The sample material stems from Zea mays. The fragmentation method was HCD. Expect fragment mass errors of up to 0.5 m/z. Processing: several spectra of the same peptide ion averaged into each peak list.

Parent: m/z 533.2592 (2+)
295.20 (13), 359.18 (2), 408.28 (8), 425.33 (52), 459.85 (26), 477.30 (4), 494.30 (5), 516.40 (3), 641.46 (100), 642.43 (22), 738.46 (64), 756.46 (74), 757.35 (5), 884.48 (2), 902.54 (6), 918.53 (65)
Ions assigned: 641.46 is y5, 918.53 is y7 +YN, 459.85 is y7(2+), 295.20 is y2-NH3, 738.46 is y6-NH3, 408.28 is b3-NH3, 494.30 is b4-H2O, 425.33 is y3 or b3, 642.43 is y5 iso1
Top candidate: FYNSEIHR, good, 90%
Modifications: none; Elemental formula: C48H68N14O14; Share of listed intensity explained: 79%; Bonds covered: 2 of 7